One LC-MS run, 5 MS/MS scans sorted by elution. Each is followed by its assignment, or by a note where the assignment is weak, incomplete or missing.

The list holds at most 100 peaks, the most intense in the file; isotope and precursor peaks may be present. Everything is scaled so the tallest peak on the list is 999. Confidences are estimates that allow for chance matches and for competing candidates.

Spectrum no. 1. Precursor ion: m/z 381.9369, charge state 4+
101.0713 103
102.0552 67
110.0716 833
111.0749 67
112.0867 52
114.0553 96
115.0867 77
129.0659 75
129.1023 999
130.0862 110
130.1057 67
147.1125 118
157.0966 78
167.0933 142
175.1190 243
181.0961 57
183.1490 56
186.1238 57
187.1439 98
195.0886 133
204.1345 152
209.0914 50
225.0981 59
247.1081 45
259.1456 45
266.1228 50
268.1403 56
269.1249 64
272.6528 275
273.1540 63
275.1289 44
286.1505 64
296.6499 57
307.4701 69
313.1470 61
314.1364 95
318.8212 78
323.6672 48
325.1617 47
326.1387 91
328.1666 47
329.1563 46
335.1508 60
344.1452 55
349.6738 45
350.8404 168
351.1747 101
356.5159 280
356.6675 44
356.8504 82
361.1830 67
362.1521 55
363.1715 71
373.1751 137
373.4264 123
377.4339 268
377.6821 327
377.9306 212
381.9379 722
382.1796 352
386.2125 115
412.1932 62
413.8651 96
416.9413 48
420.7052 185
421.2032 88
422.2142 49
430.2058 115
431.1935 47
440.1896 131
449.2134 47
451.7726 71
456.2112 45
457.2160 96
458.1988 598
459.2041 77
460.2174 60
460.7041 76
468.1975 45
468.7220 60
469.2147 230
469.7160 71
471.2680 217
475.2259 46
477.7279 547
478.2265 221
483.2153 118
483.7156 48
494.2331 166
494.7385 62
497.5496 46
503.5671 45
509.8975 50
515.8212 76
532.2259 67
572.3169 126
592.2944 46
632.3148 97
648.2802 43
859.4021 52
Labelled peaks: 175.1190 y1 +R, 361.1830 y3 +GE, 181.0961 y3^2, 259.1456 y4^2 +R, 323.6672 y5^2 +E, 420.7052 y6^2 +H(+57.02), 477.7279 y7^2 +N, 318.8212 y7^3, 356.5159 y8^3 +I, 413.8651 y10^3 +GD, 349.6738 y11^4 +R, 286.1505 b2 +ER, 458.1988 b4 +GD, 412.1932 y6-17^2, 468.7220 y7-18^2, 469.2147 y7-17^2, 268.1403 b2-18, 269.1249 b2-17, 325.1617 b3-18, 440.1896 b4-18, 102.0552 a1, 430.2058 a4, 377.4339 parent-18^4, 377.6821 parent-17^4, 381.9379 parent^4, 329.1563 internal-RGD, 422.2142 internal-INH(+57.02), 110.0716 imm(H), 112.0867 imm(R-17), 111.0749 imm(H) isotope, 356.8504 y8^3 isotope, 377.9306 parent-17^4 isotope, 421.2032 y6^2 isotope, 459.2041 b4 isotope, 469.7160 y7-17^2 isotope, 478.2265 y7^2 isotope
Shortlist:
#1 ERGDINH(+57.02)ERGER - likely

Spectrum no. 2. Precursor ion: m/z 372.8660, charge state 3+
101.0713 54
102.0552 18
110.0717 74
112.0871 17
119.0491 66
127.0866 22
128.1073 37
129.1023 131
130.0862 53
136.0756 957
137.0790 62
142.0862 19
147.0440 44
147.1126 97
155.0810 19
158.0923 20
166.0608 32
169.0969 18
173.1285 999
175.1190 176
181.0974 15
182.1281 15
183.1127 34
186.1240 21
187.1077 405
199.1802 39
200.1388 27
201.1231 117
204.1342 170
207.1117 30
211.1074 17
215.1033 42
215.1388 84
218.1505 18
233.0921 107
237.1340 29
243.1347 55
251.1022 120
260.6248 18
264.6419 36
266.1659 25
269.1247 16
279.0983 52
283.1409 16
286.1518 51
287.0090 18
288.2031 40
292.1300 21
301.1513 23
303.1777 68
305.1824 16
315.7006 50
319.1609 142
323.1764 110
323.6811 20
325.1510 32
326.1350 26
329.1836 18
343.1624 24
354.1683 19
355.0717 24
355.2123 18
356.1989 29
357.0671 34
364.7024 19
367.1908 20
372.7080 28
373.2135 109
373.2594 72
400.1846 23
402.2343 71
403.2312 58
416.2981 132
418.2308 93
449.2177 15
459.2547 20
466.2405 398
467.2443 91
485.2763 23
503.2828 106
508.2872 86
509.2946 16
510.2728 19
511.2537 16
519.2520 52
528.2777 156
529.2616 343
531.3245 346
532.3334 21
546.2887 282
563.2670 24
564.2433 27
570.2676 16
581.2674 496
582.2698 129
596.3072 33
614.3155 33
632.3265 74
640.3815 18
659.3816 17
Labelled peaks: 147.1126 y1 +K, 596.3072 y5, 367.1908 y6^2 +H, 459.2547 y8^2 +LA, 129.1023 y1-18, 130.0862 y1-17, 503.2828 b5-18, 101.0713 a1, 110.0717 imm(H)
Shortlist:
#1 QALAHGLKC(+47.98)K - long shot

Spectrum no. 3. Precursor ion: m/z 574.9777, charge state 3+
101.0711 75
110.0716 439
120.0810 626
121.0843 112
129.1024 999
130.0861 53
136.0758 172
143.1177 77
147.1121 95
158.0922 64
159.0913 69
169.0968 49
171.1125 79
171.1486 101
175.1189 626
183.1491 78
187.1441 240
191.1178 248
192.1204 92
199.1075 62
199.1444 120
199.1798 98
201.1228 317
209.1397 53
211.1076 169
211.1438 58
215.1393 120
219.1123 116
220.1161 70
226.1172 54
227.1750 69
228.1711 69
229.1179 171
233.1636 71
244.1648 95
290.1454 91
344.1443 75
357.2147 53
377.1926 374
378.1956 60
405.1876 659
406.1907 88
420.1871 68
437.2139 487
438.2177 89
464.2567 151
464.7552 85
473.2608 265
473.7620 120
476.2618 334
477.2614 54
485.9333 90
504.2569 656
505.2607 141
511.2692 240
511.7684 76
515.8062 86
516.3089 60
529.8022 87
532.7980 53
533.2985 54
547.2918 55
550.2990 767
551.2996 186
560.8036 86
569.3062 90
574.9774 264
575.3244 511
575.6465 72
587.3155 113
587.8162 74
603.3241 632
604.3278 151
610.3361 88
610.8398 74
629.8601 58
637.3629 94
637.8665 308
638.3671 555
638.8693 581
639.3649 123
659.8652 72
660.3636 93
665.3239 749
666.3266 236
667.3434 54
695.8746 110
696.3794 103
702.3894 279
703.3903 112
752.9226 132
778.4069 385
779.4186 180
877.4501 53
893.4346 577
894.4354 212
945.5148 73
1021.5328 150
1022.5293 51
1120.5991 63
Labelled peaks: 175.1189 y1 +R, 290.1454 y2 +D, 437.2139 y3 +F, 219.1123 y3^2, 550.2990 y4 +I, 665.3239 y5 +D, 778.4069 y6 +L, 893.4346 y7 +D, 1021.5328 y8 +K, 511.2692 y8^2, 1120.5991 y9 +V, 560.8036 y9^2, 610.3361 y10^2 +V, 659.8652 y11^2 +V, 485.9333 y12^3 +H, 211.1076 b2 +LN(-17.03), 405.1876 b4 +GH, 504.2569 b5 +V, 603.3241 b6 +V, 702.3894 b7 +V, 945.5148 b9 +KD, 473.2608 b9^2, 529.8022 b10^2 +L, 587.3155 b11^2 +D, 158.0922 y1-17, 420.1871 y3-17, 464.2567 b9-18^2, 377.1926 a4, 476.2618 a5, 569.3062 parent-17^3, 574.9774 parent^3, 171.1486 internal-VV-28, 199.1444 internal-VV, 201.1228 internal-DL-28, 228.1711 internal-VK, 229.1179 internal-DL, 344.1443 internal-DLD, 357.2147 internal-KDL, 110.0716 imm(H), 120.0810 imm(F), 121.0843 imm(F) isotope, 378.1956 a4 isotope, 406.1907 b4 isotope, 438.2177 y3 isotope, 464.7552 b9-18^2 isotope, 473.7620 b9^2 isotope, 477.2614 a5 isotope, 505.2607 b5 isotope, 511.7684 y8^2 isotope, 551.2996 y4 isotope, 587.8162 b11^2 isotope, 604.3278 b6 isotope, 610.8398 y10^2 isotope, 660.3636 y11^2 isotope, 666.3266 y5 isotope, 703.3903 b7 isotope, 894.4354 y7 isotope, 1022.5293 y8 isotope
Shortlist:
#1 LN(-17.03)GHVVVKDLDIFDR - likely

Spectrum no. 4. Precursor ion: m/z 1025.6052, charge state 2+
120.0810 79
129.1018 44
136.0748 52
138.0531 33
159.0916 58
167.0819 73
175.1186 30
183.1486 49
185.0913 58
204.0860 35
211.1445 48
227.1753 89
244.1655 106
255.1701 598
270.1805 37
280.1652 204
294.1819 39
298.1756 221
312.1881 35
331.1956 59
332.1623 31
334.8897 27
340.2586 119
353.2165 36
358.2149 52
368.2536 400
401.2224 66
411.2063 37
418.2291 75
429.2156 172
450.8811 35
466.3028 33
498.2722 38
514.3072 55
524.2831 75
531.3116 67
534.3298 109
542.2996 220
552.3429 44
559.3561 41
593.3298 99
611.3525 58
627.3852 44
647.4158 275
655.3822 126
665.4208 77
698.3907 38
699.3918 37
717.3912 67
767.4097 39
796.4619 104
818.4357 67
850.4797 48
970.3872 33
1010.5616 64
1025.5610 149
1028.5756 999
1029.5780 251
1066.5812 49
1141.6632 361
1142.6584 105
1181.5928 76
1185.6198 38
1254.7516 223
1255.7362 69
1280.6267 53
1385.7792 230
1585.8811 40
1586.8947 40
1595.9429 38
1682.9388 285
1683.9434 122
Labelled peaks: 244.1655 y2 +PK, 331.1956 y3 +S, 418.2291 y4 +S, 531.3116 y5 +L, 717.3912 y6 +W, 818.4357 y7 +T, 1028.5756 y9 +PL, 1141.6632 y10 +L, 1254.7516 y11 +L, 1385.7792 y12 +M, 1585.8811 y14 +SL, 1682.9388 y15 +P, 255.1701 b2 +(+27.99)-II, 368.2536 b3 +L, 552.3429 b5 +PS, 665.4208 b6 +L, 796.4619 b7 +M, 129.1018 y1-18, 1010.5616 y9-18, 534.3298 b5-18, 647.4158 b6-18, 227.1753 a2, 340.2586 a3, 167.0819 internal-PS-18, 183.1486 internal-LP-28, 185.0913 internal-PS, 211.1445 internal-LP, 280.1652 internal-LPS-18, 298.1756 internal-LPS, 332.1623 internal-SLM, 358.2149 internal-LML, 429.2156 internal-PSLM, 498.2722 internal-PLTW, 542.2996 internal-PSLML, 611.3525 internal-PLTWL, 655.3822 internal-PSLMLL, 698.3907 internal-PLTWLS, 159.0916 imm(W), 1029.5780 y9 isotope, 1142.6584 y10 isotope, 1586.8947 y14 isotope, 1683.9434 y15 isotope
Shortlist:
#1 (+27.99)-IILPSLMLLPLTWLSSPK - very likely

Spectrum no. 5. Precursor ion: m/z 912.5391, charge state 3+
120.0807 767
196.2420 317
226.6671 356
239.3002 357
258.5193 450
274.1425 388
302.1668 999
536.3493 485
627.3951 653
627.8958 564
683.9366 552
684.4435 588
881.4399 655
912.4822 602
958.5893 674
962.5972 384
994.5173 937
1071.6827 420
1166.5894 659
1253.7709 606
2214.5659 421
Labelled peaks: 881.4399 y8, 994.5173 y9 +I, 1166.5894 y11 +TA, 958.5893 b9, 1071.6827 b10 +I, 1253.7709 b12-18
Shortlist:
#1 IPVPIPIEVIVTIIATAISYGANLEK isolated at M+1 - toss-up

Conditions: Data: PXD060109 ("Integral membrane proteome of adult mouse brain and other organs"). The biological material was derived from Mus musculus. Sample conditions: genotype: wild type; material: kidney; extract: integral membrane fraction (carbonate-extracted); time: adult. Enzyme used for proteolysis: trypsin.